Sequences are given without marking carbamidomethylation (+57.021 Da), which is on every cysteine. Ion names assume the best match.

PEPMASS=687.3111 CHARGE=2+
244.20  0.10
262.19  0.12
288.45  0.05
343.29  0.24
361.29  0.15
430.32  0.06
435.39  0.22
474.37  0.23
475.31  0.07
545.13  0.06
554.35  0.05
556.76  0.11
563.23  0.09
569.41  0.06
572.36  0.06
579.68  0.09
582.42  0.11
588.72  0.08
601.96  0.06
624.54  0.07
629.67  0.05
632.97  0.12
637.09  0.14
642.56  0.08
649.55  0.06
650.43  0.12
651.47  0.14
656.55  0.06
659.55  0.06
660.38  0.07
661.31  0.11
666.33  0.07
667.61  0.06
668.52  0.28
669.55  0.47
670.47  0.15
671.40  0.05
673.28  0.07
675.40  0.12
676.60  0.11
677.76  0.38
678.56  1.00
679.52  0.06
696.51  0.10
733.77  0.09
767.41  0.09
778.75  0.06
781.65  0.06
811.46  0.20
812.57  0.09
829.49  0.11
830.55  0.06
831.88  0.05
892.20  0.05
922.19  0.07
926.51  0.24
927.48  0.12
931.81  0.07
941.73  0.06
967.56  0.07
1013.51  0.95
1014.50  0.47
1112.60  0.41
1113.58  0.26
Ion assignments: 435.39 (y3 +FLR), 582.42 (y4 +F), 696.51 (y5 +N), 811.46 (y6 +D), 926.51 (y7 +D), 1013.51 (y8 +S), 1112.60 (y9 +V), 556.76 (y9^2+), 262.19 (b2 +CT), 361.29 (b3 +V), 563.23 (b5 +SD), 244.20 (b2-H2O), 343.29 (b3-H2O), 430.32 (b4-H2O), 660.38 (b6-H2O), 678.56 (prec-H2O^2+), 812.57 (y6 iso1), 927.48 (y7 iso1), 1014.50 (y8 iso1), 1113.58 (y9 iso1)
Proposed peptide: CTVSDDNFFLR, 99%
Molecular formula: C59H88N16O20S; Monoisotopic mass: 1372.6082 Da; Precursor error: -0.4 ppm; Cleavages seen: 7 of 10

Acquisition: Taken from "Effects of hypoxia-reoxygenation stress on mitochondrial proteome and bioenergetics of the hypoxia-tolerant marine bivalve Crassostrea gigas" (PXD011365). Biological source: Magallana gigas. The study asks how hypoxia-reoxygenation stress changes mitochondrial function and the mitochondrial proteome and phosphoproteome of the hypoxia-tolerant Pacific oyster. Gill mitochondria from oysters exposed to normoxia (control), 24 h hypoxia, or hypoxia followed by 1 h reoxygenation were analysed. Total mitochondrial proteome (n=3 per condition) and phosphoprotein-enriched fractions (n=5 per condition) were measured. Digestion protease: trypsin. Fragment tolerance: 0.5 m/z.